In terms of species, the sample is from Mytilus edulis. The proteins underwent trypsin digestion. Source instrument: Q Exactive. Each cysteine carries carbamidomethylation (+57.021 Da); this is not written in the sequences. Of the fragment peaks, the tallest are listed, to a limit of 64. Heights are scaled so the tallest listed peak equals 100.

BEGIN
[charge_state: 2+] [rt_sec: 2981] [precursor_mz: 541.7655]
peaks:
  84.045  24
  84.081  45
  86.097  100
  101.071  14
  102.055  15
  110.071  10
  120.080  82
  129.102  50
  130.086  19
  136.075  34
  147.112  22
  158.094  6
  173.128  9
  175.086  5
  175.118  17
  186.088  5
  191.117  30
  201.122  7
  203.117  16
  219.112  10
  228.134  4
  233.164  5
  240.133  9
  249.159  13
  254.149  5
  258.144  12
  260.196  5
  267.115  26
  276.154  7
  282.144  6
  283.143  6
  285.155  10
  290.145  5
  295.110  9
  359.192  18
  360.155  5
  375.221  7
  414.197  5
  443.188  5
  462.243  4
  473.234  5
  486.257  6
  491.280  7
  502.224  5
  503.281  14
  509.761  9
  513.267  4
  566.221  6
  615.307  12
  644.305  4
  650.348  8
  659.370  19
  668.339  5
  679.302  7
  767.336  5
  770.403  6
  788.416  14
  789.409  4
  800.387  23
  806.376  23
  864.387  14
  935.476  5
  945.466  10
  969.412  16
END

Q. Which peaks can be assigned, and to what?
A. {"147.112": "y1", "276.154": "y2", "375.221": "y3", "503.281": "y4", "659.370": "y6", "788.416": "y7", "935.476": "y8", "295.110": "b2", "129.102": "y1-18", "130.086": "y1-17", "258.144": "y2-18", "486.257": "y4-17", "770.403": "y7-18", "360.155": "b3-64", "644.305": "b6-64", "267.115": "a2", "509.761": "precursor-64^2", "285.155": "int GVQ", "414.197": "int EGVQ", "84.045": "Imm-E-18", "84.081": "Imm-K-17", "101.071": "Imm-Q", "102.055": "Imm-E", "120.080": "Imm-F"}

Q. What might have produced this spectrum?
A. M(ox)FEGVQVEK 0.99

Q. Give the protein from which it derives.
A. PDPR (MEDL_41293, A0A8S3T426), residues 138 to 146.